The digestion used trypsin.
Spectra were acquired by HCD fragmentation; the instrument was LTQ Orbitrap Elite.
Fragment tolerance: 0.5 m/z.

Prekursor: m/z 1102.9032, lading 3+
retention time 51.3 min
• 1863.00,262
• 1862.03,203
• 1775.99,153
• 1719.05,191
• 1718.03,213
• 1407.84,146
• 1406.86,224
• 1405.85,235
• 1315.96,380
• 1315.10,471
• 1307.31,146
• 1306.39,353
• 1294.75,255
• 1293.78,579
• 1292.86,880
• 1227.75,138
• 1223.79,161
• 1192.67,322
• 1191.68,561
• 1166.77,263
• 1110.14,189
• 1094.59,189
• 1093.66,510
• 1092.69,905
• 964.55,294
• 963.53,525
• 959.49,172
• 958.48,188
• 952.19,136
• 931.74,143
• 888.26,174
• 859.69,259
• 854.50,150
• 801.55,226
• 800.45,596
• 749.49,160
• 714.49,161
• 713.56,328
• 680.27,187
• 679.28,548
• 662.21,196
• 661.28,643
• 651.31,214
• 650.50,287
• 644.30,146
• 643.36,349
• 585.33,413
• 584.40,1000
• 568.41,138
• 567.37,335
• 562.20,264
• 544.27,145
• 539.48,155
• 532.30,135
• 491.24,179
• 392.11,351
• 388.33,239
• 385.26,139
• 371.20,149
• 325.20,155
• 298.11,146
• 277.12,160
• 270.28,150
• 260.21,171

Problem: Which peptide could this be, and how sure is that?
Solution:
#1 FEDSTVPTVLGVTVSGPNTLTVEYSEPVQLK	0.99

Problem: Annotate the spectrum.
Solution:
- y5+, 584.40
- y9+, 1092.69
- y11+, 1292.86
- b6-H2O+, 661.28
- y7+, 800.45
- y11+ isotope, 1293.78
- y10+, 1191.68
- b6+, 679.28
- y8+, 963.53
- y9+ isotope, 1093.66
- y25++, 1315.10
- y5+ isotope, 585.33
- b3+, 392.11
- y5-NH3+, 567.37
- y6+, 713.56
- y10+ isotope, 1192.67
- y8+ isotope, 964.55
- b5-H2O+, 562.20
- y17+ isotope, 1863.00
- y15++, 859.69
- y3+, 388.33
- y12+, 1405.85
- y7+ isotope, 801.55
- y12+ isotope, 1406.86
- y15+, 1718.03
- y17+, 1862.03
- b6-H2O+ isotope, 662.21
- y15+ isotope, 1719.05
- b9-H2O+, 958.48
- b6+ isotope, 680.27
- y16++, 888.26
- y2+, 260.21
- y6+ isotope, 714.49
- b2+, 277.12
- y3-NH3+, 371.20
- y17++, 931.74
- y5-NH3+ isotope, 568.41

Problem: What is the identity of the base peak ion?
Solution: m/z 584.40 is identified as y5+, representing the last 5 residues (PVQLK), charge 1+.